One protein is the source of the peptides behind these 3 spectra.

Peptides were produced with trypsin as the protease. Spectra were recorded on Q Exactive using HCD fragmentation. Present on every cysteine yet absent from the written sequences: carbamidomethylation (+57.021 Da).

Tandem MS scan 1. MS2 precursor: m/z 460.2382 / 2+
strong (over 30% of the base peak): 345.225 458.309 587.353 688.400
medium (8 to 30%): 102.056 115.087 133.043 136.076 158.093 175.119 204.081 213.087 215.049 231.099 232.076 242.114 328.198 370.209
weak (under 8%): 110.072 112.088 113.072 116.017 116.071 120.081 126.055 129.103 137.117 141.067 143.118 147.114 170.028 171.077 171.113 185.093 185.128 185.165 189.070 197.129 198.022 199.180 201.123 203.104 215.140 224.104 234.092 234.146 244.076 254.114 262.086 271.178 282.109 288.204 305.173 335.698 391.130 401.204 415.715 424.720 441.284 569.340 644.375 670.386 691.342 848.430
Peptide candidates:
#1 ACTELGIR	very high, 99%
Peak identities: 102.06 (imm E) | 112.09 (imm R-NH3) | 133.04 (imm C(cam)) | 143.12 (int. LG-CO) | 158.09 (y1-NH3) | 171.11 (int. LG) | 175.12 (y1) | 203.10 (int. TE-CO) | 204.08 (a2) | 213.09 (int. TE-H2O) | 231.10 (int. TE) | 232.08 (b2) | 234.09 (int. CT-CO) | 244.08 (int. CT-H2O) | 262.09 (int. CT) | 271.18 (y2-NH3) | 288.20 (y2) | 328.20 (y3-NH3) | 335.70 (y6-H2O++) | 345.23 (y3) | 391.13 (int. CTE) | 401.20 (int. TELG) | 415.72 (y7-H2O++) | 424.72 (y7++) | 441.28 (y4-NH3) | 458.31 (y4) | 569.34 (y5-H2O) | 587.35 (y5) | 670.39 (y6-H2O) | 688.40 (y6) | 848.43 (y7)

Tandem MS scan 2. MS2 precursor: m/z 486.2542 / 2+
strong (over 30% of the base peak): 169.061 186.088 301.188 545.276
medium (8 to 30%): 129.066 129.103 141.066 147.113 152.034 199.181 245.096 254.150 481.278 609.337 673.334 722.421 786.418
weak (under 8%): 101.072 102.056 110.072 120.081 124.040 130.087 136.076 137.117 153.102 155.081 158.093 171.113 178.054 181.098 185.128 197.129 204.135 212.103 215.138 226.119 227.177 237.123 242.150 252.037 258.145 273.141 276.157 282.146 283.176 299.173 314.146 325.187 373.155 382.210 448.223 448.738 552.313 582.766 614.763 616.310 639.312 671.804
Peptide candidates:
#1 GQIGAPM[Oxidation]PGK	very high, 99%
Peak identities: 101.07 (imm Q) | 129.07 (int. GA) | 129.10 (y1-H2O) | 130.09 (y1-NH3) | 147.11 (y1) | 155.08 (int. PG) | 158.09 (a2) | 169.06 (b2-NH3) | 171.11 (int. IG) | 186.09 (b2) | 204.14 (y2) | 226.12 (int. GAP) | 242.15 (int. QI) | 245.10 (int. PM[Oxidation]) | 273.14 (y5++) | 282.15 (b3-NH3) | 283.18 (y3-H2O) | 299.17 (b3) | 301.19 (y3) | 373.16 (int. GAPM[Oxidation]) | 448.22 (y4) | 481.28 (y5-CH4SO) | 545.28 (y5) | 552.31 (y6-CH4SO) | 609.34 (y7-CH4SO) | 616.31 (y6) | 673.33 (y7) | 722.42 (y8-CH4SO) | 786.42 (y8)

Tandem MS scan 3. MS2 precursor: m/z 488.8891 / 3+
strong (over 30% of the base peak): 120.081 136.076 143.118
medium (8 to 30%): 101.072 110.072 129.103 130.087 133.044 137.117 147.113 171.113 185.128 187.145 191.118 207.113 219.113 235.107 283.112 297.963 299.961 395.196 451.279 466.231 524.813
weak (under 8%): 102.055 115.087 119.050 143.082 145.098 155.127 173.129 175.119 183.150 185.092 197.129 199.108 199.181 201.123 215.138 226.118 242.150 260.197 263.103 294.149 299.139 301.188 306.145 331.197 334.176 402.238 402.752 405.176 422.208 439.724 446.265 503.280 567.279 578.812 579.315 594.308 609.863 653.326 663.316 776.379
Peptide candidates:
#1 GLYAAFDCTATM[Oxidation]K	very high, 99%
Peak identities: 115.09 (int. AA-CO) | 120.08 (imm F) | 129.10 (y1-H2O) | 130.09 (y1-NH3) | 133.04 (imm C(cam)) | 136.08 (imm Y) | 143.08 (int. AA) | 143.12 (a2) | 147.11 (y1) | 171.11 (b2) | 191.12 (int. AF-CO) | 207.11 (int. YA-CO) | 219.11 (int. AF) | 235.11 (int. YA) | 263.10 (int. FD) | 294.15 (y2) | 306.15 (int. YAA) | 331.20 (y3-CH4SO) | 334.18 (b3) | 395.20 (y3) | 405.18 (int. AAFD) | 466.23 (y4) | 503.28 (y5-CH4SO) | 567.28 (y5) | 663.32 (y6-CH4SO)

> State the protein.
Pyruvate carboxylase, mitochondrial (PC, P11498, Homo sapiens).

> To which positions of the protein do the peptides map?
ACTELGIR (55-62), GLYAAFDCTATMK (843-855), GQIGAPMPGK (1110-1119).

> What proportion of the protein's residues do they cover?
31 of 1178 residues (3%).